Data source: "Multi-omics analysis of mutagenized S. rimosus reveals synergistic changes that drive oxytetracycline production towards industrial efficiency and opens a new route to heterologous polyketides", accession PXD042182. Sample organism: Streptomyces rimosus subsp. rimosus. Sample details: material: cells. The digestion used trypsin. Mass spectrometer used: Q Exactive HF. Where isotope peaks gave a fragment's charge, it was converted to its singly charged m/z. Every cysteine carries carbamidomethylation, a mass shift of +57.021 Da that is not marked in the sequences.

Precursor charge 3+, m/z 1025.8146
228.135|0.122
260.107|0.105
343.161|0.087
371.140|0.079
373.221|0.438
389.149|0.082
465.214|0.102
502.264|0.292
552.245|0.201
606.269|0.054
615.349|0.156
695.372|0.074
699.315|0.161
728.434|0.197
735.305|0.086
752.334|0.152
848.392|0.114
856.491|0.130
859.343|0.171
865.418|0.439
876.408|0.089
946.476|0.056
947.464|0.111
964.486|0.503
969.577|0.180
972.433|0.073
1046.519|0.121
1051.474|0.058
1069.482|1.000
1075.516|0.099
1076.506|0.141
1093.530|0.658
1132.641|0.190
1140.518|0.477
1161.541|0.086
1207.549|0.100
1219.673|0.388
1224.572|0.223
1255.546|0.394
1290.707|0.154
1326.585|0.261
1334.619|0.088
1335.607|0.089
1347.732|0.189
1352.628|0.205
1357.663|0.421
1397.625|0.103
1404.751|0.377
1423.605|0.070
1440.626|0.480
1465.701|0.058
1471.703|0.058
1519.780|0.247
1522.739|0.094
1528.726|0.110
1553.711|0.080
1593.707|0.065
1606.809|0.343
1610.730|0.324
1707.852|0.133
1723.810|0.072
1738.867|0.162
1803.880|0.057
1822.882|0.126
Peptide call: QAHTNAELVEMQLGINADAPLCFSCGTK
Match probability: 99%
Mods: only the fixed ones
Molecular formula: C129H207N37O44S3
Theoretical neutral mass: 3074.4260 Da
Cleavages seen: 17 of 27
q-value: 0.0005
Organism: Streptomyces rimosus
Residues the ladder does not order: Q1-E7, F23-S24, C25-K28
Peaks accounted for:
- 465.214: y4
- 699.315: y6
- 859.343: y7
- 972.433: y8
- 1069.482: y9
- 1140.518: y10
- 1255.546: y11
- 1326.585: y12
- 1440.626: y13
- 1553.711: y14
- 1610.730: y15
- 1723.810: y16
- 752.334: b7
- 865.418: b8
- 964.486: b9
- 1093.530: b10
- 1224.572: b11
- 1352.628: b12
- 1465.701: b13
- 1522.739: b14
- 1051.474: y9-18
- 1423.605: y13-17
- 1593.707: y15-17
- 606.269: b6-17
- 735.305: b7-17
- 848.392: b8-17
- 946.476: b9-18
- 947.464: b9-17
- 1075.516: b10-18
- 1076.506: b10-17
- 1207.549: b11-17
- 1334.619: b12-18
- 1335.607: b12-17
- 1803.880: b17-17
- 228.135: int(IN)
- 260.107: int(MQ)
- 371.140: int(EMQ-18)
- 389.149: int(EMQ)